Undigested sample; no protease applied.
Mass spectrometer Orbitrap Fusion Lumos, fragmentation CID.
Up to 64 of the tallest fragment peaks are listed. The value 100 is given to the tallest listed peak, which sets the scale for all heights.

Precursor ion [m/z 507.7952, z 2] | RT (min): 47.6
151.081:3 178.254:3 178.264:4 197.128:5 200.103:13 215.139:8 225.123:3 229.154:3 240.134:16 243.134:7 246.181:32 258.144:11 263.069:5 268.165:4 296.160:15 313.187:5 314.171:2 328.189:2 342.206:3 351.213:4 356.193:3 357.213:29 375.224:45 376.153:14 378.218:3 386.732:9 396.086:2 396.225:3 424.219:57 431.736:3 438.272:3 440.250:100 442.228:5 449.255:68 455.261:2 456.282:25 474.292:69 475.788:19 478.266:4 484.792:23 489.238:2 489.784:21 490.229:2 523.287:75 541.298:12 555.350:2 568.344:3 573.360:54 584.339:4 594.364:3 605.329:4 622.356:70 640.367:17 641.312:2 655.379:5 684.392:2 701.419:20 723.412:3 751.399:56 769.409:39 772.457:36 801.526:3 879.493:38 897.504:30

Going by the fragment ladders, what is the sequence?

Neutral precursor mass: 1013.576 Da, from m/z 507.7952 at charge 2+.

Here is the y series, read from the C-terminus and starting from water plus a proton (19.018):
y2 246.181: +227.163 = a mass that would fit K + V
y3 375.224: +129.043 = E
y4 474.292: +99.068 = V
y5 573.360: +99.068 = V
y6 701.419: +128.059 = Q
y7 772.457: +71.038 = A
MH+ - last y ion: 242.13 = a mass that would fit E + L/I, or K + N

Start at 1.007 (a proton) and follow the b series from the N-terminus:
b2 243.134: +242.127 = a mass that would fit E + L/I, or K + N
b3 314.171: +71.037 = A
b4 442.228: +128.057 = Q
b5 541.298: +99.070 = V
b6 640.367: +99.069 = V
b7 769.409: +129.042 = E
b8 897.504: +128.095 = K
Going from the last b ion to the whole peptide (MH+ minus water): 99.07 = V

Result: {242.127}AQVVEKV, incomplete where a mass is shown.

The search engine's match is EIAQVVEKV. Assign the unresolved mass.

242.127: EI, 242.127 by calculation
Total: 1013.576 Da calculated, 1013.576 Da from the precursor.

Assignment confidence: almost certain
Peak labels:
* 200.10 = internal-AQ
* 215.14 = a2
* 225.12 = b2-H2O
* 229.15 = y2-NH3
* 240.13 = internal-EK-H2O
* 243.13 = b2
* 246.18 = y2
* 258.14 = internal-EK
* 296.16 = b3-H2O
* 313.19 = internal-IAQ
* 314.17 = b3
* 328.19 = internal-VVE
* 342.21 = y6-H2O++
* 351.21 = y6++
* 357.21 = y3-H2O
* 375.22 = y3
* 378.22 = y7-NH3++
* 386.73 = y7++
* 424.22 = b4-H2O
* 440.25 = b8-H2O++
* 442.23 = b4
* 449.26 = b8++
* 456.28 = y4-H2O
* 474.29 = y4
* 523.29 = b5-H2O
* 541.30 = b5
* 555.35 = y5-H2O
* 573.36 = y5
* 622.36 = b6-H2O
* 640.37 = b6
* 684.39 = y6-NH3
* 701.42 = y6
* 751.40 = b7-H2O
* 769.41 = b7
* 772.46 = y7
* 879.49 = b8-H2O
* 897.50 = b8